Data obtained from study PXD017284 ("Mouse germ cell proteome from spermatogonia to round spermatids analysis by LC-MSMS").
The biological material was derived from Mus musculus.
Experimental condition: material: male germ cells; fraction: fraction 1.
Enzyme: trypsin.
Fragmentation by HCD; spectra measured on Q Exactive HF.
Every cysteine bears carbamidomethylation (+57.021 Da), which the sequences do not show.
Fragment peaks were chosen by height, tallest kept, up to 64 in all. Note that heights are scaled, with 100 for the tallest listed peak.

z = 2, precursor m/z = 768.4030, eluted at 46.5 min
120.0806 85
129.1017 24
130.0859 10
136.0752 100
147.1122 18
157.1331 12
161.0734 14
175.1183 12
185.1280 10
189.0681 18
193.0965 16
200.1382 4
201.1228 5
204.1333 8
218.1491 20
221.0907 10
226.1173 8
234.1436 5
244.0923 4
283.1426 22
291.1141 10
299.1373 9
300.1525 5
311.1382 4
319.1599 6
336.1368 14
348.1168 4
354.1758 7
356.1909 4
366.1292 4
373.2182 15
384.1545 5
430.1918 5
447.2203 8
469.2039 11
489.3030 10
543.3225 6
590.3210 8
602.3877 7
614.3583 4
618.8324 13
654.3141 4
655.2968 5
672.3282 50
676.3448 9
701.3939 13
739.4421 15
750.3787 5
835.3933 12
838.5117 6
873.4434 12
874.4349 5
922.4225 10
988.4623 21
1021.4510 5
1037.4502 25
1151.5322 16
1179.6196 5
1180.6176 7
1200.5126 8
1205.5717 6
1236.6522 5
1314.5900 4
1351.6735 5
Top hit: LADGPDEVHLSAIAK
ID confidence: near certain
Alternative assignments: n/a
Chemical formula: C67H110N18O23 | Calculated monoisotopic mass: 1534.7991 Da | Precursor mass error: -5.0 ppm | Explained intensity: 25% | Source protein: Acyl-CoA dehydrogenase family member 11 (Acad11, Q80XL6) | Position in protein: 751-765 | Species: Mus musculus | Residues whose order the peaks leave open: L1-A2, P5-E7, S11-A12
Peak labels: 147.1122 y1, 218.1491 y2, 489.3030 y5, 602.3877 y6, 739.4421 y7, 838.5117 y8, 1179.6196 y11, 590.3210 y11^2, 1236.6522 y12, 618.8324 y12^2, 1351.6735 y13, 676.3448 y13^2, 185.1280 b2, 300.1525 b3, 1205.5717 b12, 129.1017 y1-H2O, 130.0859 y1-NH3, 200.1382 y2-H2O, 201.1228 y2-NH3, 157.1331 a2, 244.0923 int. ADG, 1180.6176 y11+i